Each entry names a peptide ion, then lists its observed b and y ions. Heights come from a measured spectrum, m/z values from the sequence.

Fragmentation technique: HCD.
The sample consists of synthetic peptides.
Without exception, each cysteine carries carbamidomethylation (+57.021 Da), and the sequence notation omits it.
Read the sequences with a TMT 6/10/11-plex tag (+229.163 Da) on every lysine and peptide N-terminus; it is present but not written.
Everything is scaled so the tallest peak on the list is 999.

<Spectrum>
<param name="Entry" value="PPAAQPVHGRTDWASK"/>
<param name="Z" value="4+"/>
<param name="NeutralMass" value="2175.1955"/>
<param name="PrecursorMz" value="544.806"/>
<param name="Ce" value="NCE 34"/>
<peak_mz>232.16 327.22 376.28 429.56 462.59 463.31 486.27 494.94 514.30 534.34 548.29 566.35 571.97 575.31 643.84 693.38 694.41 720.42 728.90 741.90 821.94 841.45 890.53 925.50 936.50</peak_mz>
<intensity>10 40 120 260 20 210 150 280 20 70 40 619 30 280 779 180 450 160 30 999 20 10 30 20 10</intensity>
<annotation>"y2++" "b1" "y1" "y9+++" "y10+++" "y2" "b12+++" "y11+++" "b8++" "y3" "b13+++" "b4" "b14+++" "y8++" "y9++" "y10++" "b5" "y4" "b12++" "y11++" "b13++" "y13++" "b7" "y15++" "y6"</annotation>
</Spectrum>

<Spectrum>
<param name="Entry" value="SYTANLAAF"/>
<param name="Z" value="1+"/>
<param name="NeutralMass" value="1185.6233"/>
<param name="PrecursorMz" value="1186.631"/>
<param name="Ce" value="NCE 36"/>
<peak_mz>166.09 237.12 317.20 480.27 581.31 652.35 766.39 879.48 950.51 1021.55</peak_mz>
<intensity>10 20 320 340 490 440 999 290 140 20</intensity>
<annotation>"y1" "y2" "b1" "b2" "b3" "b4" "b5" "b6" "b7" "b8"</annotation>
</Spectrum>

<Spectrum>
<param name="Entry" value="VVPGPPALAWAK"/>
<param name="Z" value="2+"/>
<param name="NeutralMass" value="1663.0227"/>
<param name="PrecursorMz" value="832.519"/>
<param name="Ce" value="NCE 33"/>
<peak_mz>329.24 376.28 428.31 447.31 525.36 541.83 570.34 582.38 618.87 633.39 668.40 704.43 817.51 847.52 960.61 985.60 1031.65 1082.66 1139.68 1217.72 1236.73 1335.80</peak_mz>
<intensity>619 180 999 110 20 140 20 90 220 130 160 120 60 20 10 40 40 130 60 10 619 80</intensity>
<annotation>"b1" "y1" "b2" "y2" "b3" "y8++" "y9++" "b4" "y10++" "y3" "y11++" "y4" "y5" "b7" "b8" "y7" "b9" "y8" "y9" "b10" "y10" "y11"</annotation>
</Spectrum>

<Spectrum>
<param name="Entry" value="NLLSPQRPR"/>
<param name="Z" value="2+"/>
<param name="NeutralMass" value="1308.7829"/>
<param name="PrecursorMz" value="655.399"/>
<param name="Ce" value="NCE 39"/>
<peak_mz>175.12 272.17 344.21 457.30 570.38 653.38 657.41 740.42 853.50 882.52</peak_mz>
<intensity>999 480 989 659 519 80 370 100 90 70</intensity>
<annotation>"y1" "y2" "b1" "b2" "b3" "y5" "b4" "y6" "y7" "b6"</annotation>
</Spectrum>

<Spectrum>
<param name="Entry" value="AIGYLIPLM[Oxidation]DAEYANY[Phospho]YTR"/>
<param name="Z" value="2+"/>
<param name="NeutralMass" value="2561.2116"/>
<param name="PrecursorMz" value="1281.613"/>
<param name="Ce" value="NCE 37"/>
<peak_mz>175.12 276.17 301.21 414.29 439.23 471.31 634.38 682.26 747.46 796.30 860.54 867.34 1030.40 1070.68 1159.45 1230.48 1345.51 1702.68</peak_mz>
<intensity>130 50 549 310 30 370 819 30 999 50 559 70 110 20 10 240 40 20</intensity>
<annotation>"y1" "y2" "b1" "b2" "y3" "b3" "b4" "y4" "b5" "y5" "b6" "y6" "y7" "b8" "y8" "y9" "y10" "y13"</annotation>
</Spectrum>

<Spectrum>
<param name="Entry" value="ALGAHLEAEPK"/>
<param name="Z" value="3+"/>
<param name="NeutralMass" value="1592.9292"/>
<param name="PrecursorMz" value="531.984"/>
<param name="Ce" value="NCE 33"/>
<peak_mz>237.17 340.21 376.28 396.75 414.29 461.27 471.31 473.33 496.79 526.80 542.35 561.31 602.37 673.41 679.41 792.49 802.45 915.53 1121.62</peak_mz>
<intensity>40 999 110 220 10 629 70 929 350 20 599 210 130 320 230 10 330 90 20</intensity>
<annotation>"y2++" "b5++" "y1" "b6++" "b2" "b7++" "b3" "y2" "b8++" "y7++" "b4" "b9++" "y3" "y4" "b5" "b6" "y5" "y6" "b9"</annotation>
</Spectrum>

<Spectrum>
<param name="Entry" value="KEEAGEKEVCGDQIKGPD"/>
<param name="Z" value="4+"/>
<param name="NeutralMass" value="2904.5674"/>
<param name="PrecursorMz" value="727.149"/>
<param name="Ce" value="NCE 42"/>
<peak_mz>231.10 288.12 294.22 358.74 423.26 458.78 487.29 530.31 551.81 563.33 587.43 645.38 674.03 716.71 730.44 758.46 794.96 844.50 845.51 886.52 924.51 973.57 1010.53 1058.57 1074.56 1102.61 1131.11 1218.60</peak_mz>
<intensity>629 230 160 270 400 80 230 450 200 150 230 999 749 240 140 270 210 140 250 140 130 120 450 110 240 180 110 100</intensity>
<annotation>"y2" "y3" "b1++" "b2++" "b3++" "b4++" "b5++" "b8+++" "b6++" "b9+++" "b1" "y4" "b12+++" "b13+++" "b7++" "y5" "b8++" "b9++" "b3" "y6" "b10++" "b5" "b12++" "y8" "b13++" "b6" "b14++" "y9"</annotation>
</Spectrum>

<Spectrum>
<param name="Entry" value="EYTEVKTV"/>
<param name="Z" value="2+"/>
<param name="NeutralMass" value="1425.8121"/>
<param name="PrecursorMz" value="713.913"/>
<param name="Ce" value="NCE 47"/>
<peak_mz>219.13 359.21 522.28 576.39 623.32 675.46 752.37 804.50 851.43 905.55 1068.61</peak_mz>
<intensity>20 999 420 270 410 100 839 50 170 50 20</intensity>
<annotation>"y2" "b1" "b2" "y3" "b3" "y4" "b4" "y5" "b5" "y6" "y7"</annotation>
</Spectrum>

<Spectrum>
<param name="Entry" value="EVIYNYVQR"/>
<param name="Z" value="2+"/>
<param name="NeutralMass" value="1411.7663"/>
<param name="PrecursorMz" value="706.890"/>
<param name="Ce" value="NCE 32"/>
<peak_mz>175.12 303.18 359.21 402.25 458.28 565.31 571.37 679.35 734.43 842.42 848.47 955.50 1011.53 1054.57 1110.60 1238.66</peak_mz>
<intensity>480 70 549 40 500 100 679 140 440 420 999 509 669 619 340 230</intensity>
<annotation>"y1" "y2" "b1" "y3" "b2" "y4" "b3" "y5" "b4" "y6" "b5" "y7" "b6" "y8" "b7" "b8"</annotation>
</Spectrum>

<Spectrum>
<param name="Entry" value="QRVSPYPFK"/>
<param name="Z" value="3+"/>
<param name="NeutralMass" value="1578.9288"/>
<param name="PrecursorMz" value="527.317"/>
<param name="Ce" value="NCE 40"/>
<peak_mz>120.08 257.67 307.20 310.70 350.72 358.23 376.28 392.23 399.25 480.78 514.33 523.34 529.30 602.84 613.40 620.40 700.43 783.46 797.48 880.51 960.55 967.55 1204.67</peak_mz>
<intensity>20 270 30 160 170 80 539 20 90 170 60 500 80 20 20 999 50 90 40 90 120 30 20</intensity>
<annotation>"imm. F" "b2++" "b3++" "y3++" "b4++" "b1" "y1" "y4++" "b5++" "b6++" "b2" "y2" "b7++" "b8++" "b3" "y3" "b4" "y4" "b5" "y5" "b6" "y6" "b8"</annotation>
</Spectrum>

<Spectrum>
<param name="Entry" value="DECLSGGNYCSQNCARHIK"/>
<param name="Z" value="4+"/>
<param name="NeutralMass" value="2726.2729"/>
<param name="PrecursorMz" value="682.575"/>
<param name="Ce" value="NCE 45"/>
<peak_mz>345.20 376.28 427.28 474.24 489.36 507.30 564.32 626.42 628.35 634.27 671.86 747.35 751.88 833.41 834.39 891.41 947.45 948.43 1062.47 1342.72</peak_mz>
<intensity>460 599 40 579 220 70 120 170 110 999 310 230 230 60 120 90 40 110 110 30</intensity>
<annotation>"b1" "y1" "y5++" "b2" "y2" "y6++" "y7++" "y3" "y8++" "b3" "y9++" "b4" "y10++" "y11++" "b5" "b6" "y14++" "b7" "b8" "y9"</annotation>
</Spectrum>

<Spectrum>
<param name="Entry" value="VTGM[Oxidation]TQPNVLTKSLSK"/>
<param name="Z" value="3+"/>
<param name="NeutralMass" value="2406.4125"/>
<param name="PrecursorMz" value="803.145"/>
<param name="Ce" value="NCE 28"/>
<peak_mz>329.24 376.28 430.29 463.31 487.31 510.84 561.37 576.39 617.91 663.42 667.44 735.39 772.99 837.02 863.45 873.01 887.55 916.52 989.57 1016.58 1020.68 1040.10 1074.55 1121.73 1173.61 1234.81 1333.88 1544.98</peak_mz>
<intensity>659 719 300 350 220 200 340 240 240 539 80 90 999 480 330 80 220 80 80 60 230 150 60 410 70 340 70 290</intensity>
<annotation>"b1" "y1" "b2" "y2" "b3" "y5++" "y6++" "y3" "y7++" "y4" "y8++" "b5" "y10++" "y11++" "b6" "b12++" "y12++" "b13++" "y14++" "b15++" "y5" "y15++" "b8" "y6" "b9" "y7" "y8" "y10"</annotation>
</Spectrum>